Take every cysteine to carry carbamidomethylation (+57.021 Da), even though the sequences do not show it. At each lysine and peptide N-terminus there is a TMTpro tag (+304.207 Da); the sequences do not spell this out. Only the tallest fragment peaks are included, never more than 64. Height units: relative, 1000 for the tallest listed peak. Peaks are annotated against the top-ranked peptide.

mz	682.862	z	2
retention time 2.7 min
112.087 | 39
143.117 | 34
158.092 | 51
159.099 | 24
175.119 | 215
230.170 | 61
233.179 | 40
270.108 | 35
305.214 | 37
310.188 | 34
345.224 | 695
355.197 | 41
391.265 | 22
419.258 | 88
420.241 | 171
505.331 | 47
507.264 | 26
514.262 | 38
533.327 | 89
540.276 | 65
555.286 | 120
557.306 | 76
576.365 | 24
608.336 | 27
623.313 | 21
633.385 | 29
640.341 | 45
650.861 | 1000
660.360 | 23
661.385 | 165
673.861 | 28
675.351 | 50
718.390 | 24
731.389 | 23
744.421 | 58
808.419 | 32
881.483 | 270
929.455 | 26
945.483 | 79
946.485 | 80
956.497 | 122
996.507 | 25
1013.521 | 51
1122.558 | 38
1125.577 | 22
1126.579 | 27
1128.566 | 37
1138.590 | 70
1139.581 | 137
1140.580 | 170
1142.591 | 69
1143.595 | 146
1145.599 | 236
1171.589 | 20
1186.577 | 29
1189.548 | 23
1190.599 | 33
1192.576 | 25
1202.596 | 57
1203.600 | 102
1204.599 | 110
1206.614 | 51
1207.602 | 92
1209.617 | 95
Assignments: y1 +R (175.119); y3 +GI (345.224); y5 +PD (557.306); y8 +IQM[+15.9949] (945.483); b1 +D (420.241); b2 +I (533.327); b3 +Q (661.385); b4 +M[+15.9949] (808.419); b8 (1190.599); y1-17 (158.092); y5-17 (540.276); y6-64 (640.341); y8-64 (881.483); b4-64 (744.421); b6-64 (956.497); b7-64 (1013.521); a2 (505.331); a3 (633.385); parent-64^2 (650.861); parent-18^2 (673.861); int PDG (270.108); imm. R-17 (112.087); whole tag (305.214); y8 13C (946.485)
Putative peptide: DIQM[+15.9949]PDGIR, confident
Mods: oxidation on M4; Theoretical neutral mass: 1363.7090 Da; Intensity explained: 60%; From protein: Cytoplasmic dynein 1 heavy chain 1 (DYNC1H1, Q14204); Position in protein: 4293-4301; Stretches of unproven order: P5-D6, G7-I8

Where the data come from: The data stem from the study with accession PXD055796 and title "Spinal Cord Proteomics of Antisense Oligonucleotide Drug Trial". Sample organism: Homo sapiens. Cleavage enzyme: trypsin. Which instrument and fragmentation? Orbitrap Astral and HCD.